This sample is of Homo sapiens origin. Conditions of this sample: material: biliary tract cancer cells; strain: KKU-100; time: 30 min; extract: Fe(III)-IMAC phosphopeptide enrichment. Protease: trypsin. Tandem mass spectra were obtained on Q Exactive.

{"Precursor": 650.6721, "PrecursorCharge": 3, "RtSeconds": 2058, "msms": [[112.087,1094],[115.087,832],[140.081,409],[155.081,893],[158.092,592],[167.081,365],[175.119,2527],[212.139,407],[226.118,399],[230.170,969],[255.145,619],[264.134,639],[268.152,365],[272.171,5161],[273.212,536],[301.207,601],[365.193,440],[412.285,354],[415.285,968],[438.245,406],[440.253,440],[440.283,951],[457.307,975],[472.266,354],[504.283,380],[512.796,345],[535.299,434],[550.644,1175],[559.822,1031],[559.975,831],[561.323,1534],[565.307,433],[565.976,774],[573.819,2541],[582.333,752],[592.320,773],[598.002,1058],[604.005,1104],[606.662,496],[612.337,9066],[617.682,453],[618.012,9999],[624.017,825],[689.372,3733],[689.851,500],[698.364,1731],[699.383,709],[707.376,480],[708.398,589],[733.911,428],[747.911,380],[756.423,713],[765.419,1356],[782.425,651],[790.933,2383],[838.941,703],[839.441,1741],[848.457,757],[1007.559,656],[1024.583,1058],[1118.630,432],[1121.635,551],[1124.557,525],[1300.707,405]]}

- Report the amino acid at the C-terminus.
  R, that is, arginine.

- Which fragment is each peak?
  175.119 y1+ +R, 272.171 y2+ +P, 301.207 b1+ +[+229.1629]-A, 457.307 b2+ +R, 440.253 b8++, 1007.559 b9+ +Q, 504.283 b9++, 582.333 b10++ +R, 756.423 b14++, 158.092 y1-NH3+, 255.145 y2-NH3+, 438.245 y4-H3PO4+, 535.299 y5-H3PO4+, 268.152 y5-H3PO4++, 592.320 y6-H3PO4+, 689.372 y7-H3PO4+, 698.364 y15-H3PO4++, 440.283 b2-NH3+, 708.398 b6-NH3+, 765.419 b7-NH3+, 573.819 b10-NH3++, 1300.707 b12-NH3+, 699.383 b13-NH3++, 747.911 b14-NH3++, 790.933 b15-H3PO4++, 273.212 a1+, 618.012 p-H3PO4+++, 155.081 int. PG, 226.118 int. PQ, 112.087 imm. R-NH3, 230.170 whole tag

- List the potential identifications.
  [+229.1629]-ARPGGGGPQRPGPPS[+79.9663]PR (confidence 99%)